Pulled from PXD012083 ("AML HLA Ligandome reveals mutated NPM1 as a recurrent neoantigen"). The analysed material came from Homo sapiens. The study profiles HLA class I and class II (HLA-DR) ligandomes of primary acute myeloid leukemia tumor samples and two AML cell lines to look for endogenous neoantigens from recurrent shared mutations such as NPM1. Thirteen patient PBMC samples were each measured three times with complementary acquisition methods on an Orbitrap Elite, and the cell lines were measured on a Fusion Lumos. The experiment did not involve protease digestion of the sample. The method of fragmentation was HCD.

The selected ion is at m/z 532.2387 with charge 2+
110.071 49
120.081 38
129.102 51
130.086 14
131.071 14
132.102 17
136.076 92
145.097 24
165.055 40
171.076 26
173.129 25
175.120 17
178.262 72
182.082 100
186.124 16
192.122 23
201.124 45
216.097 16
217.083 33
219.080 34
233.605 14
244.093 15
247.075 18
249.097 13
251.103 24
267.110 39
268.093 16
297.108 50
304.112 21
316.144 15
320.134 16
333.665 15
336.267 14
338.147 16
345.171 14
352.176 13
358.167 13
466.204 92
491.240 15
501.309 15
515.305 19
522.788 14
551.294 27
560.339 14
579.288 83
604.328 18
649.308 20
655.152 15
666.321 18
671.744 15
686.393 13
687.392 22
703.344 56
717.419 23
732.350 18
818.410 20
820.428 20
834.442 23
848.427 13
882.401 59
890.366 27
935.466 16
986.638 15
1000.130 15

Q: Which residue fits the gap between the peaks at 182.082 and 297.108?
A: Spacing 115.026 -> aspartate (D), residue mass 115.027.

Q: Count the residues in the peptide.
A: 9 amino acid residues.

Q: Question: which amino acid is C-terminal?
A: That is tyrosine (Y).

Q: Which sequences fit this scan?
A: HEAQLSTDY
Conf.: firm
Lower-ranked matches: none found

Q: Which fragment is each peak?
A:
mz,ion
110.071,immonium H
136.076,immonium Y
182.082,y1
233.605,b4^2
249.097,b2-H2O
267.110,b2
297.108,y2
304.112,internal STD
320.134,b3-H2O
333.665,b6^2
338.147,b3
466.204,b4
551.294,a5
579.288,b5
666.321,b6
882.401,b8

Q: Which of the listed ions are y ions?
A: y1 and y2.

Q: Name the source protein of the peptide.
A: Tetratricopeptide repeat protein 28 (TTC28, Q96AY4), residues 1152 to 1160.

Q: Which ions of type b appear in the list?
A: b2, b3, b4, b5, b6 and b8.